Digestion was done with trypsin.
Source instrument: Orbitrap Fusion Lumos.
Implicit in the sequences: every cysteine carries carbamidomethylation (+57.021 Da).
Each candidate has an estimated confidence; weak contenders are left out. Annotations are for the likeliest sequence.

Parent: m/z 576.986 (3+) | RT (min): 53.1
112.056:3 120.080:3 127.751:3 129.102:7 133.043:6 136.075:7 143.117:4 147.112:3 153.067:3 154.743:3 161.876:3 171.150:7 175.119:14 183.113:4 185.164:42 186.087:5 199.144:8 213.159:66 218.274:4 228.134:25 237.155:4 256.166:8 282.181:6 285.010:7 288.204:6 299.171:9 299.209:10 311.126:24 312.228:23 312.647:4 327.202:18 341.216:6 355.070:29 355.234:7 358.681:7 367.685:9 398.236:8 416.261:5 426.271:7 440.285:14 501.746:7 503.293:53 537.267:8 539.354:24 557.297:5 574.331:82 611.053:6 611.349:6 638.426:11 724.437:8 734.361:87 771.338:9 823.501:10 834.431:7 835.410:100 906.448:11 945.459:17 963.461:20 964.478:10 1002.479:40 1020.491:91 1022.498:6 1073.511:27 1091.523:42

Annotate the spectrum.
175.119 is y1 +R, 288.204 is y2 +I, 416.261 is y3 +Q, 503.293 is y4 +S, 574.331 is y5 +A, 734.361 is y6 +C, 367.685 is y6^2, 835.410 is y7 +T, 906.448 is y8 +A, 963.461 is y9 +G, 1020.491 is y10 +G, 1091.523 is y11 +A, 213.159 is b2 +IV, 312.228 is b3 +V, 539.354 is b6 +VGA, 638.426 is b7 +V, 823.501 is b10 +AGG, 557.297 is y5-17, 358.681 is y6-18^2, 945.459 is y9-18, 1002.479 is y10-18, 501.746 is y10-18^2, 1073.511 is y11-18, 537.267 is y11-18^2, 185.164 is a2, 171.150 is int(VV-28), 186.087 is int(AGG), 199.144 is int(VV), 228.134 is int(VGA), 256.166 is int(VVG), 299.171 is int(GAVA), 327.202 is int(VVGA), 355.234 is int(VVVG), 133.043 is immonium C(cam)

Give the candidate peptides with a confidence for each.
* IVVVGAVAGGATCASQIR [99%]